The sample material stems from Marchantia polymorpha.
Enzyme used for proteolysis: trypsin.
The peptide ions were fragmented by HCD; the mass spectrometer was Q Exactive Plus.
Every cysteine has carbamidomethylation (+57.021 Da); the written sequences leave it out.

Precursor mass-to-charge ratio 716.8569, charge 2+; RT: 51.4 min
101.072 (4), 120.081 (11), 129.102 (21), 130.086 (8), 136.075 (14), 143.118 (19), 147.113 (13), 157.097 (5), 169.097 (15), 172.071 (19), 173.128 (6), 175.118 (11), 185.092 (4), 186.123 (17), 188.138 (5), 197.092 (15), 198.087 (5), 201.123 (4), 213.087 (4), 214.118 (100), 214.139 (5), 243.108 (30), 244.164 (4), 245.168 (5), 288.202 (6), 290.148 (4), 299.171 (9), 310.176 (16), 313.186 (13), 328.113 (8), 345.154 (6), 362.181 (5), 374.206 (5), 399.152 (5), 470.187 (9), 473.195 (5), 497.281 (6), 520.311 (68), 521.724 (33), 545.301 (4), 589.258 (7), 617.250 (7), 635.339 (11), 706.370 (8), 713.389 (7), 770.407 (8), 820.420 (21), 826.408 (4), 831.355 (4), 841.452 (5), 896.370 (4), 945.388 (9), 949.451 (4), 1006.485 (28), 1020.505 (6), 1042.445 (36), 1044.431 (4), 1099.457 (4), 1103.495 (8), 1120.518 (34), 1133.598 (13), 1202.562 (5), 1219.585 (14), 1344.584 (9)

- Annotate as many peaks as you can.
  {"147.113": "y1", "310.176": "y2", "520.311": "y4", "635.339": "y5", "706.370": "y6", "820.420": "y7", "949.451": "y8", "1006.485": "y9", "1120.518": "y10", "1219.585": "y11", "214.118": "b2", "313.186": "b3", "129.102": "y1-18", "130.086": "y1-17", "1103.495": "y10-17", "1202.562": "y11-17", "197.092": "b2-17", "896.370": "b9-17", "186.123": "a2", "172.071": "int(NG)", "185.092": "int(DP-28)", "213.087": "int(DP)", "374.206": "int(PLY)", "136.075": "imm(Y)"}

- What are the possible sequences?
  VNVNGENADPLYK (confident)

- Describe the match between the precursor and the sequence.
  The calculated m/z is 716.8570, so the error is -0.1 ppm.

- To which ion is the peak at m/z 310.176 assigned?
  The ion y2 gives the peak at m/z 310.176; it corresponds to the last 2 residues (YK), charge 1+.

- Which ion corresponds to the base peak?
  Identity of m/z 214.118: b2 - the first 2 residues (VN), charge 1+.

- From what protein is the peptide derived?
  Glutathione peroxidase (Mp_4g02140, A0AAF6B5F2), residues 205 to 217; the same sequence is also encoded elsewhere (other genes: 1).